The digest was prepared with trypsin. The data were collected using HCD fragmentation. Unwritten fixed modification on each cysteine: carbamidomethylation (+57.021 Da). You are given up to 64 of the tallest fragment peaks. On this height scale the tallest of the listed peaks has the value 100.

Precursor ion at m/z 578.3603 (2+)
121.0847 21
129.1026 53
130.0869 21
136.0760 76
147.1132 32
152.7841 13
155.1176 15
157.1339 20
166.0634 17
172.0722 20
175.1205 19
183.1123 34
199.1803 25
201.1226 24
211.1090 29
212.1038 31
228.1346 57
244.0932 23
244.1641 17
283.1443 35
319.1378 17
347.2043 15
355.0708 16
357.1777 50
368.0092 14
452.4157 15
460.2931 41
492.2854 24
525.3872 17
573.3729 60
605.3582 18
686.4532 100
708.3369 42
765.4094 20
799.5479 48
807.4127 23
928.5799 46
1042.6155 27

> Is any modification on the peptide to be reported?
Modifications to report: none.

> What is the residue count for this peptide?
Its length is 10 residues.

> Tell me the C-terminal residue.
Arginine, R.

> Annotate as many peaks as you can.
175.1205 y1 +R, 347.2043 y3 +TA, 460.2931 y4 +L, 573.3729 y5 +L, 686.4532 y6 +L, 799.5479 y7 +L, 928.5799 y8 +E, 1042.6155 y9 +N, 228.1346 b2 +LN, 357.1777 b3 +E, 211.1090 b2-17, 244.0932 int NE

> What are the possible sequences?
LNELLLLTAR
Est. probability: 99%

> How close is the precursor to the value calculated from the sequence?
Expected m/z 578.3584; deviation +3.2 ppm.

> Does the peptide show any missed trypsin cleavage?
The peptide contains none.